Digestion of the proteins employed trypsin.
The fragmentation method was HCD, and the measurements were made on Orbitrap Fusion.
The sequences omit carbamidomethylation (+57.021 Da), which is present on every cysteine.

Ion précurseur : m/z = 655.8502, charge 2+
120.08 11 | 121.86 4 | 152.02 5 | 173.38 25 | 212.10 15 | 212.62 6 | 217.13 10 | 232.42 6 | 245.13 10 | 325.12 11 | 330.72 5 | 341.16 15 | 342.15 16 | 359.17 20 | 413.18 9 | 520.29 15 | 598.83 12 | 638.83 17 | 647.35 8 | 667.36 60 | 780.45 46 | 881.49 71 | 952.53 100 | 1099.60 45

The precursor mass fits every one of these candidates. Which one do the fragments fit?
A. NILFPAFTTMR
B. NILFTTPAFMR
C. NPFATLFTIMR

The answer is C, NPFATLFTIMR. Ion types: b and y; matched: 1 for A, 1 for B and 9 for C.

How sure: almost certain, 99%
Peak annotations: 952.53 -> y8, 881.49 -> y7, 667.36 -> y5, 780.45 -> y6, 1099.60 -> y9, 359.17 -> b3, 342.15 -> b3-NH3, 520.29 -> y4, 212.10 -> b2, 341.16 -> b3-H2O, 598.83 -> y10++, 120.08 -> imm F, 245.13 -> int. PF, 217.13 -> int. PF-CO, 413.18 -> b4-NH3